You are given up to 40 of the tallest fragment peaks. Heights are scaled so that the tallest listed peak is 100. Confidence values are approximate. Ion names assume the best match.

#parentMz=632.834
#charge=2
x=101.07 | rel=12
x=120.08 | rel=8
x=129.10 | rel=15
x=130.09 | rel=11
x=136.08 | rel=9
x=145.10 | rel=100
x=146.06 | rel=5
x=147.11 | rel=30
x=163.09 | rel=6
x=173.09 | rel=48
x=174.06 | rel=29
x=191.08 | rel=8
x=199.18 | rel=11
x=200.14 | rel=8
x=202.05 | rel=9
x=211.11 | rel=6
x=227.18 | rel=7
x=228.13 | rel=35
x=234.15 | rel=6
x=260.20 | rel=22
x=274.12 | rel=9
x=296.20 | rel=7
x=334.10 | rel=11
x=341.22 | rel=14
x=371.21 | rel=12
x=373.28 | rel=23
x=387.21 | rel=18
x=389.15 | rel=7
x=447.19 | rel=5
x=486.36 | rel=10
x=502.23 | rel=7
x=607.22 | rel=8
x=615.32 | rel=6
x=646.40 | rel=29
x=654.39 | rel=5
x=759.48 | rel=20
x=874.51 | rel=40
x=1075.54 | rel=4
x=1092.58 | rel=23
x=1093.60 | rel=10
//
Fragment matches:
147.11,y1 +K
260.20,y2 +L
373.28,y3 +L
486.36,y4 +I
646.40,y5 +C(cam)
759.48,y6 +L
874.51,y7 +D
1092.58,y8 +W(diox)
173.09,b2 +TA
129.10,y1-H2O
130.09,y1-NH3
1075.54,y8-NH3
145.10,a2
199.18,internal IL-CO
227.18,internal IL
274.12,internal LC(cam)
334.10,internal W(diox)D
387.21,internal LC(cam)I
389.15,internal DLC(cam)
447.19,internal W(diox)DL
502.23,internal DLC(cam)I
607.22,internal W(diox)DLC(cam)
Candidate sequences:
  TAW(diox)DLC(cam)ILLK: 90%
Modifications: dioxidation on W3 and carbamidomethylation on C6; Chemical formula: C57H93N13O17S; Explained intensity: 70%; Bond coverage: 8 of 9; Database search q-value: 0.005; Protein: Ornithine aminotransferase (BJF96_g1823, A0A2J8F4Y4); Organism: Verticillium dahliae; Order taken from the database: T1-A2

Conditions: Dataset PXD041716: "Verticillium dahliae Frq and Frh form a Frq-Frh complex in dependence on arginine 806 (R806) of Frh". This one is from Verticillium dahliae JR2. The sample: strain: JR2; material: mycelium; medium: simulated xylem medium; time: 2 days; extract: GFP pull-down eluate. Protease used: trypsin. Acquisition was done on Q Exactive HF. Processing: isotope clusters collapsed and converted to charge 1; other peaks left as measured.